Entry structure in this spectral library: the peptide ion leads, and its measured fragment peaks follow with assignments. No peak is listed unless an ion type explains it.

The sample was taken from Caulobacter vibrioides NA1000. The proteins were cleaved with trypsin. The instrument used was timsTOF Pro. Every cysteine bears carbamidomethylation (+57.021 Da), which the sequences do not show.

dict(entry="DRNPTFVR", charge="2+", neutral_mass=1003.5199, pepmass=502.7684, mz_array=[255.108,369.152,386.176,493.756,522.305,566.270,584.278,619.357,703.352,731.345,733.400,802.419,830.411,872.476,889.498,1004.528], intensity_array=[29,19,18,39,16,13,17,71,31,53,45,33,29,18,102,999], label=["b2-NH3","b3-NH3","b3","prec-H2O++","y4","b5-H2O","b5","y5","a6","b6","y6","a7","b7","y7-NH3","y7","prec"])
Confidence: 0.99

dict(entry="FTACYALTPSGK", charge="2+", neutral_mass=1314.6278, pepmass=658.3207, mz_array=[221.130,231.111,249.121,291.167,296.103,302.147,324.099,333.125,388.218,452.197,466.172,471.252,480.188,489.265,602.348,643.254,673.386,714.286,836.453,928.419,996.483,1067.521,1168.563,1315.637], intensity_array=[69,117,143,59,74,218,101,72,999,134,87,99,98,584,466,65,723,66,637,85,559,791,171,361], label=["a2","b2-H2O","b2","y3","int(CY-CO)","b3-H2O","int(CY)","int(TAC)","y4","a4","int(ACYA)","y5-H2O","b4","y5","y6","b5","y7","b6","y8","b8","y9","y10","y11","prec"])
Confidence: 0.99